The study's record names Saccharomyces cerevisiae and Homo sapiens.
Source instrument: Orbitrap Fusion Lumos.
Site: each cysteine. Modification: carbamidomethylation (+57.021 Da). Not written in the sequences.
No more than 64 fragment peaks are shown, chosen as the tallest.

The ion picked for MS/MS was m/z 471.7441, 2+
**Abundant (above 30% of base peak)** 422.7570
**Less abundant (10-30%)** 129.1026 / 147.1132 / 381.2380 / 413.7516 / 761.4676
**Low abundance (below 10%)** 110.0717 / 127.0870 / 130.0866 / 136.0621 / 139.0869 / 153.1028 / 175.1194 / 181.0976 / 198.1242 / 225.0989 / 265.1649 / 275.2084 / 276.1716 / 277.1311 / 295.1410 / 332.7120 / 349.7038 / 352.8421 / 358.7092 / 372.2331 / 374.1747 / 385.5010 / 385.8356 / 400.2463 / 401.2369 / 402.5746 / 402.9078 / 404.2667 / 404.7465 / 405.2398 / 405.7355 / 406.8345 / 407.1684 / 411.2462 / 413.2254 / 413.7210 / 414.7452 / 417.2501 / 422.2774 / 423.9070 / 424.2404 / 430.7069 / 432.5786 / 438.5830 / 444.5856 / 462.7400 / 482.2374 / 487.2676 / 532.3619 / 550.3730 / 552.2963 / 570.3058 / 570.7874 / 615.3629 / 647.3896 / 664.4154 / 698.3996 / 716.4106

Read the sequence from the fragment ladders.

The precursor at m/z 471.7441, charge 2+, has a neutral mass of 941.474 Da.

The y ladder begins at 19.018 (water plus a proton) and is read from the C-terminus:
y1 147.1132: +128.0954 = K
y2 275.2084: +128.0952 = K
y3 422.2774: +147.0690 = F
y4 550.3730: +128.0956 = K
y5 664.4154: +114.0424 = N
y6 761.4676: +97.0522 = P
What remains between the final y ion and the whole peptide (MH+)? 181.01 = T(+79.97)

The peptide in the match is T(ph)PNKFKK, at 941.474 Da by calculation.

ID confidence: 0.99
Peak assignments:
y(1)-H2O 129.1026
y(1)-NH3 130.0866
y(1) 147.1132
b(2)-H3PO4 181.0976
y(2) 275.2084
internal KF 276.1716
b(3)-H3PO4 295.1410
y(5)++ 332.7120
b(6)-H3PO4++ 349.7038
y(6)++ 381.2380
y(3)-H2O 404.2667
y(3) 422.2774
prec-H3PO4++ 422.7570
prec-H2O++ 462.7400
internal PNKF 487.2676
y(4)-H2O 532.3619
y(4) 550.3730
b(5)-H3PO4 570.3058
internal PNKFK 615.3629
y(5)-NH3 647.3896
y(5) 664.4154
b(6)-H3PO4 698.3996
y(6) 761.4676